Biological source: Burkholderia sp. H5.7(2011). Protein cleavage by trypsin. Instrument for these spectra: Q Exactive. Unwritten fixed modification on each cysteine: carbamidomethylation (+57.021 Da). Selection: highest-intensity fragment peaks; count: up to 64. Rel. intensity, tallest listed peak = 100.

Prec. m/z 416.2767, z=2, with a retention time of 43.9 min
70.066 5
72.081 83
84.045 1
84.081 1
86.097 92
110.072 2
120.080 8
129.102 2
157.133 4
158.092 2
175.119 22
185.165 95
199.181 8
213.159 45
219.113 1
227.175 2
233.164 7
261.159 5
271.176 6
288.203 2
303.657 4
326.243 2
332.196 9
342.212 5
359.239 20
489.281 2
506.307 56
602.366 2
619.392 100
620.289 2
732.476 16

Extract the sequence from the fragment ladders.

The precursor has m/z 416.2767 and charge 2+, which gives a neutral mass of 830.539 Da.

y series, read from the C-terminus, beginning at water plus a proton (19.018):
y1 175.119: +156.101 = R
y2 288.203: +113.084 = L/I
y3 359.239: +71.036 = A
y4 506.307: +147.068 = F
y5 619.392: +113.085 = L/I
y6 732.476: +113.084 = L/I
From: last y ion; to: whole peptide (MH+); difference: 99.07 = V

b series, read from the N-terminus, beginning at a proton (1.007):
b2 213.159: +212.152 = a gap that fits L/I + V (order open)
b3 326.243: +113.084 = L/I

Spectrum assigned to VLLFAIR (calc. 830.538 Da). The steps do not tell L from I, so the letters chosen there are not shown by the ladders.

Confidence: very strong, 99%
Fragment assignments: 619.392 (y5) | 185.165 (a2) | 86.097 (immonium L/I) | 72.081 (immonium V) | 506.307 (y4) | 213.159 (b2) | 175.119 (y1) | 359.239 (y3) | 732.476 (y6) | 332.196 (int. LFA) | 199.181 (int. LL-28) | 120.080 (immonium F) | 233.164 (int. LF-28) | 271.176 (y2-17) | 261.159 (int. LF) | 342.212 (y3-17) | 489.281 (y4-17) | 326.243 (b3) | 602.366 (y5-17) | 158.092 (y1-17) | 227.175 (int. LL) | 288.203 (y2) | 219.113 (int. FA)